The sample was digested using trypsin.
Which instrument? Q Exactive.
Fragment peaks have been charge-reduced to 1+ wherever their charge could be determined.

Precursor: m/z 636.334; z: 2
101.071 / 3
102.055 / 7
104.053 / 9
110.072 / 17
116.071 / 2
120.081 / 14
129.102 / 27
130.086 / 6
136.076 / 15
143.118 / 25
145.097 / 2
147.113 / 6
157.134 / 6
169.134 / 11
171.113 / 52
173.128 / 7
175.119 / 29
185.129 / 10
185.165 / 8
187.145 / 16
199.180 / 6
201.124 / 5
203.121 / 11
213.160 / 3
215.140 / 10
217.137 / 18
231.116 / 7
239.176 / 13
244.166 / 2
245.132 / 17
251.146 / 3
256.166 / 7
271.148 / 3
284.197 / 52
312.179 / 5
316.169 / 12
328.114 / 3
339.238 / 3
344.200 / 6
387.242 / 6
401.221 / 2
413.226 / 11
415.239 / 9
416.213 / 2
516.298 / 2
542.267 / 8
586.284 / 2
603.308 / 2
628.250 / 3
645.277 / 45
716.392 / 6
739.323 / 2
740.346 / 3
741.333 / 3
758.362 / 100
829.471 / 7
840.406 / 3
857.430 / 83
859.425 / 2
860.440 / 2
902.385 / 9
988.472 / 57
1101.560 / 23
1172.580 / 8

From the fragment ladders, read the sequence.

The precursor at m/z 636.334 with charge 2+ has a neutral mass of 1270.653 Da.

y series from the C-terminal end, starting value H2O + H+ (19.018):
y1 175.119: +156.101 = R
y2 312.179: +137.060 = H
y3 413.226: +101.047 = T
y4 542.267: +129.041 = E
y5 645.277: +103.010 = C
y6 758.362: +113.085 = L/I
y7 857.430: +99.068 = V
y8 988.472: +131.042 = M
y9 1101.560: +113.088 = L/I
y10 1172.580: +71.020 = A
What is left from the last y ion to MH+: 99.08 = V

b series, N-terminal residue first, counted from a proton (1.007):
b2 171.113: +170.106 = possibly A + V, or G + L/I (order not shown)
b3 284.197: +113.084 = L/I
b4 415.239: +131.042 = M

The peptide matched here is VALMVLCETHR; its mass is calculated as 1270.653 Da. These steps cannot tell L from I.

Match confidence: secure
What each peak is:
y(1): 175.12
y(2): 312.18
y(3): 413.23
y(4): 542.27
y(5): 645.28
y(6): 758.36
y(7): 857.43
y(8): 988.47
y(9): 1101.56
y(10): 1172.58
b(2): 171.11
b(3): 284.20
b(4): 415.24
y(5)-NH3: 628.25
y(6)-H2O: 740.35
y(6)-NH3: 741.33
y(7)-NH3: 840.41
a(2): 143.12
a(4): 387.24
internal AL-CO: 157.13
internal AL: 185.13
internal VL-CO: 185.17
internal MV-CO: 203.12
internal VL: 213.16
internal LM-CO: 217.14
internal MV: 231.12
internal LM: 245.13
internal ALM: 316.17
internal LMV: 344.20
imm(E): 102.06
imm(M): 104.05
imm(H): 110.07